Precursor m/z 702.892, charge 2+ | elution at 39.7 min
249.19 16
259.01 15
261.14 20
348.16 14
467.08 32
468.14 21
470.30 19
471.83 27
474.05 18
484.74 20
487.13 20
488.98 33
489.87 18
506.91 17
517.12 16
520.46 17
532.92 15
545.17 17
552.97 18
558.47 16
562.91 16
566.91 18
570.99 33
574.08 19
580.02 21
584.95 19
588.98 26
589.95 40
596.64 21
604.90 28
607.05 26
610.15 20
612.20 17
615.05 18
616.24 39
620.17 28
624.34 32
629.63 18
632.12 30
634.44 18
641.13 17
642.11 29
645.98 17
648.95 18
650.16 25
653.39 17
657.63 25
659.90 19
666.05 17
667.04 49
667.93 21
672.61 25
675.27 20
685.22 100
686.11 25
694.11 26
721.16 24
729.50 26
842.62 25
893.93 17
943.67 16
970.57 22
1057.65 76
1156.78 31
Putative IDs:
1. M(ox)TVSQIIELIGGK [99%]
Modifications: oxidation on M1 | Molecular formula: C61H109N15O20S | Calculated monoisotopic mass: 1403.7694 Da | Cleavages seen: 8 of 12 | Neutral mass: 1403.769 Da | Residues whose order the peaks leave open: E8-I10, G11-K13
Peak annotations: y3 (261.14); y6 (616.24); y7 (729.50); y8 (842.62); y9 (970.57); y10 (1057.65); y11 (1156.78); y12(2+) (629.63); b2 (249.19); b3 (348.16); y5-NH3 (470.30); precursor-H2O(2+) (694.11)

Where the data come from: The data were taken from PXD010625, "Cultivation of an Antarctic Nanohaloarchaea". Recorded for this sample: run type: fraction series; organism: Candidatus Nanohaloarchaeum antarcticus with Halorubrum lacusprofundi (enrichment co-culture); material: cells (whole cell protein extract); extract: SDS-PAGE gel slice, in-gel trypsin digest; fraction: gel slice 95-175 kDa. The digestion used trypsin. Mass spectrometer: Orbitrap Fusion Lumos. Fragments were measured at unit resolution, so match them within 0.5 m/z.